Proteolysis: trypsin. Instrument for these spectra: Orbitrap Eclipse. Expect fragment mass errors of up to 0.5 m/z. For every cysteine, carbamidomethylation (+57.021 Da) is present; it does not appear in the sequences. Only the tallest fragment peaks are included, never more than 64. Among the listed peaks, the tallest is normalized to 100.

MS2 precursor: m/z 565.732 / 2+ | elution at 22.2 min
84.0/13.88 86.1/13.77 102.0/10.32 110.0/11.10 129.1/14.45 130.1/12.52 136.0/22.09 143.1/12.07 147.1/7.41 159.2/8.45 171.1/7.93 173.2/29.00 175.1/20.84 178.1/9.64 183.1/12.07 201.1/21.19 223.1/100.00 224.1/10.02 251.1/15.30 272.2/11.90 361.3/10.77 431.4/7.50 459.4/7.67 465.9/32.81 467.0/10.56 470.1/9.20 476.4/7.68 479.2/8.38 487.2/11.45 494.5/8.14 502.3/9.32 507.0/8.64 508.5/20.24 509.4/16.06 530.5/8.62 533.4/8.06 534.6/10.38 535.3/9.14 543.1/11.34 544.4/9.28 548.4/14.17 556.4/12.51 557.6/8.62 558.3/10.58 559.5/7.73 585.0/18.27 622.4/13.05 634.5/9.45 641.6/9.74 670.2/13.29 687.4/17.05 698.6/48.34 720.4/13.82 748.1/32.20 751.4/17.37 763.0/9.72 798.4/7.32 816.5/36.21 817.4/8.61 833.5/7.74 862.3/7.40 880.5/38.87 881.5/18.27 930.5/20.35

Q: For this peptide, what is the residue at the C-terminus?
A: It is arginine (R).

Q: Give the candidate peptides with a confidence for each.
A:
* SYEENM[+15.9949]WR, probability 99%

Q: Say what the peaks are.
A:
136.0	Imm-Y
159.2	Imm-W
175.1	y1
223.1	a2
251.1	b2
361.3	y2
508.5	y3
622.4	y4
751.4	y5
862.3	y6-H2O
880.5	y6
881.5	y6 iso1

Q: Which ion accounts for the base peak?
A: Peak at m/z 223.1, assigned a2: the first 2 residues (SY), charge 1+, minus CO.

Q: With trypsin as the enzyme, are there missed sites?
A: None were missed.